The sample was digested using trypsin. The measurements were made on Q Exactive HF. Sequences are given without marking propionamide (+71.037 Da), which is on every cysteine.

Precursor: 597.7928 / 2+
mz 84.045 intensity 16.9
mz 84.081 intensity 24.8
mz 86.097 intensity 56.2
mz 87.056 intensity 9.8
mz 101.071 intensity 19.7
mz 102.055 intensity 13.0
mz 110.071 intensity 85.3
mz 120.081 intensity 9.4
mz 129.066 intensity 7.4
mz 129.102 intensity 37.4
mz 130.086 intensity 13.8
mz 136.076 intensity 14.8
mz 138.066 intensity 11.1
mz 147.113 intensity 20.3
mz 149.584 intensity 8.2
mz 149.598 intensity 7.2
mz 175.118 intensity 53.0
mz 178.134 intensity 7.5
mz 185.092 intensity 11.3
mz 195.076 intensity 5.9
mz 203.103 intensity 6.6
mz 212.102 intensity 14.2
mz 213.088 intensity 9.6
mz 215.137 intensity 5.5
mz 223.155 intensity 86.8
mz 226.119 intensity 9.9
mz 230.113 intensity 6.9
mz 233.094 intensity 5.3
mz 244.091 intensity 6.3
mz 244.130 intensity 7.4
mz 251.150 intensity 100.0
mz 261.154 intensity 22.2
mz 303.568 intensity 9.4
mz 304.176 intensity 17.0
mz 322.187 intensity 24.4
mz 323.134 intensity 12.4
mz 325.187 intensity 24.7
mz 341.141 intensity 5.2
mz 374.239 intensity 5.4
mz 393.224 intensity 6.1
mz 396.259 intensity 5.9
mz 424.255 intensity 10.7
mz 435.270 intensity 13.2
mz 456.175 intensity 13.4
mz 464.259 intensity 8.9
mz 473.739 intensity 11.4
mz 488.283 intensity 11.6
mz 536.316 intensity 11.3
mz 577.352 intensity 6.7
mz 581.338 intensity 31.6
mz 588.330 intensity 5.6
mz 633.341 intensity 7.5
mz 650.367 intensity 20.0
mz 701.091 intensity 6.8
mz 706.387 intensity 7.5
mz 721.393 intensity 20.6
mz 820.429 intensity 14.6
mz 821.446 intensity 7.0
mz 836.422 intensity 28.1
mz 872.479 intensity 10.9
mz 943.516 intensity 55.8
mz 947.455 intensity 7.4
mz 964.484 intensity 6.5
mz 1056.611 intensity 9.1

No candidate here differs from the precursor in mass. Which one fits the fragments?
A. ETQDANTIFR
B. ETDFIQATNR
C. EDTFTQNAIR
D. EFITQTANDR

Answer: A

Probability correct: 99%
Interpreted peaks:
84.045 imm E-H2O
86.097 imm L/I
87.056 imm N
101.071 imm Q
102.055 a1
120.081 imm F
175.118 y1
203.103 a2
213.088 b2-H2O
304.176 y2-H2O
322.187 y2
341.141 b3-H2O
435.270 y3
456.175 b4-H2O
473.739 y8-H2O²⁺
536.316 y4
633.341 y5-NH3
650.367 y5
721.393 y6
836.422 y7
947.455 y8-NH3
964.484 y8
Probably mixed in: HLAAALENLNK [z=2] - y1 147.113, b2 251.150, y2 261.154, y3 374.239, b4 393.224, b5 464.259, y4 488.283, b7 706.387, b8 820.429, y8 872.479, y9 943.516